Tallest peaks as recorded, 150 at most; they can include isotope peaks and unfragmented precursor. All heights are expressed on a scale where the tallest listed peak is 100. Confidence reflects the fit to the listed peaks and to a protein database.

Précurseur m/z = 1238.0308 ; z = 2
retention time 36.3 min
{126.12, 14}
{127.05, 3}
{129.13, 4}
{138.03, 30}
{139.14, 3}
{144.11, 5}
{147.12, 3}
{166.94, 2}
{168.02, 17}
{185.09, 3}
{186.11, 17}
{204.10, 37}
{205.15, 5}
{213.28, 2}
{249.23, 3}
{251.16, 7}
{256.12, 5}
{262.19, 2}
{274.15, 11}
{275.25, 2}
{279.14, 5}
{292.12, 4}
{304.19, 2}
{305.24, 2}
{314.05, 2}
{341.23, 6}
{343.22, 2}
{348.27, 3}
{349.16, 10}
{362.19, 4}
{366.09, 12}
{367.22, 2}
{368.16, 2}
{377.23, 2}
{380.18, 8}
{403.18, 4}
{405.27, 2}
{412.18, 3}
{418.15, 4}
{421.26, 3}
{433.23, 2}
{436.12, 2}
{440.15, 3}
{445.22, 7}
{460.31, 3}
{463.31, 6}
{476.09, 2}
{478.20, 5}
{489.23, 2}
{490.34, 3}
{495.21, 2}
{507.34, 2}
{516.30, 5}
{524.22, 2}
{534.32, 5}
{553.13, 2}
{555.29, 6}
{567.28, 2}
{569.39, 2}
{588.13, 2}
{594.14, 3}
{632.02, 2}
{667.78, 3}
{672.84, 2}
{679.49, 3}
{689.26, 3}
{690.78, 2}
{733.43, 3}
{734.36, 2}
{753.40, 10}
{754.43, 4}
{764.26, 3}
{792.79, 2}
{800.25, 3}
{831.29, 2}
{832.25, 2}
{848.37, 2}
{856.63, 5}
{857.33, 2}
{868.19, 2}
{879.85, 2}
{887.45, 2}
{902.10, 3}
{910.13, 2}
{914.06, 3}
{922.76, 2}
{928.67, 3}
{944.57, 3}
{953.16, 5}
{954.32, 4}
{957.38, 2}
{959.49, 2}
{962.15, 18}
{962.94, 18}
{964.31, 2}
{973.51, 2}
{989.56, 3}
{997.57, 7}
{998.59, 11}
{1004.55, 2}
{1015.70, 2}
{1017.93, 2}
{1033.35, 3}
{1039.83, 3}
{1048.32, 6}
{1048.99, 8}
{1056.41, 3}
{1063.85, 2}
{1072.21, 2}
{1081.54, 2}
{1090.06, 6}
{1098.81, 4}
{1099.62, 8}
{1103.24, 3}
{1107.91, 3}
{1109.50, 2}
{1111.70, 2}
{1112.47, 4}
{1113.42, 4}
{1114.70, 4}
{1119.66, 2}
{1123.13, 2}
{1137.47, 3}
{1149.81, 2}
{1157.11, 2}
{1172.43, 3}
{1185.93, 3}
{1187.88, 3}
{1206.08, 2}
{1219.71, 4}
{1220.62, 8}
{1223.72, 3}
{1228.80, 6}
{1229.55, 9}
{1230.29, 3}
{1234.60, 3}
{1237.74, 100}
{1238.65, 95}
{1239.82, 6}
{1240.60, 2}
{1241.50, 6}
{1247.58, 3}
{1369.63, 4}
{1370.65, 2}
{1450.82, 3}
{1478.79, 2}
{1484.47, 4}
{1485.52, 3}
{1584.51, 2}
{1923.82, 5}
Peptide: MFTTAPDQVDKEDEDFQESN(deam)K
Estimated probability: 0.90
PTMs: deamidation on N20
Precursor error: +1.6 ppm
Backbone bonds with an ion: 15 of 20
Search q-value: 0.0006
Protein's organism: Homo sapiens
Observed mass: 2474.047 Da
Fragment assignments:
ion	m/z
y1-H2O	129.13
y1	147.12
a2	251.16
y2	262.19
b2	279.14
y3	349.16
b3-H2O	362.19
b3	380.18
y4-H2O	460.31
b4-H2O	463.31
y4	478.20
a5	524.22
b5-H2O	534.32
y6	753.40
y6 iso1	754.43
b7	764.26
y14^2	856.63
y15^2	914.06
y16^2	962.15
b9-H2O	973.51
y8	997.57
y9	1112.47
b11	1234.60
y10	1241.50
y11	1369.63
y11 iso1	1370.65
b13	1478.79
y12	1484.47
y12 iso1	1485.52
y16	1923.82

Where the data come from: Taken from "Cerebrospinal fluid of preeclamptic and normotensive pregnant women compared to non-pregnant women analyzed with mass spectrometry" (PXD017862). Sample organism: Homo sapiens. Conditions of this sample: material: cerebrospinal fluid; clinical group: non-pregnant. The digesting enzyme was trypsin. Data were collected with HCD fragmentation on Orbitrap Fusion Lumos. Fragments were measured at unit resolution, so match them within 0.5 m/z.